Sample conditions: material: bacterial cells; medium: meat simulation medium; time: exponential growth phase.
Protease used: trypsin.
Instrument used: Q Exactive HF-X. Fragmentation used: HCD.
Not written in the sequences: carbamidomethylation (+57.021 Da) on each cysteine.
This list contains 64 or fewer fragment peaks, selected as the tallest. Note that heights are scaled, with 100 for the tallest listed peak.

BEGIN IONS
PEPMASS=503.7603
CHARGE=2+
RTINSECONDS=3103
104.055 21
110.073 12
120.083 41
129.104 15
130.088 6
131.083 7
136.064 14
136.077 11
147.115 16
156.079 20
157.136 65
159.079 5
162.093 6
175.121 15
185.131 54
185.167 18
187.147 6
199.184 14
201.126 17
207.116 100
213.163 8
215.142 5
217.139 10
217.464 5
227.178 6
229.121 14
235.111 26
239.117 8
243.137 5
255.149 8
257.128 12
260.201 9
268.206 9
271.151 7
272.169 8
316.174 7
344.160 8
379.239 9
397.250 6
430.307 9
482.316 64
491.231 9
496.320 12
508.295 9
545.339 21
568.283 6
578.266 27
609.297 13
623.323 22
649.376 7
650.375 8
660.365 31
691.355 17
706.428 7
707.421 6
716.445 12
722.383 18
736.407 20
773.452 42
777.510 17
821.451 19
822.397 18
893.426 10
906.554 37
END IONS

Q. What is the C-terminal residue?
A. Histidine, written H.

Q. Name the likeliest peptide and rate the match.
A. IAMLSFSTH (0.99)

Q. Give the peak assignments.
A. {"104.055": "immonium M", "110.073": "immonium H", "120.083": "immonium F", "156.079": "y1", "157.136": "a2", "185.131": "b2", "239.117": "y2-H2O", "257.128": "y2", "316.174": "b3", "344.160": "y3", "491.231": "y4", "578.266": "y5", "691.355": "y6", "822.397": "y7", "893.426": "y8"}

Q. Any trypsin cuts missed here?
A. No, none.

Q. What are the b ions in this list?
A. b2 and b3.

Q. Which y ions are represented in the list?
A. y1, y2, y3, y4, y5, y6, y7 and y8.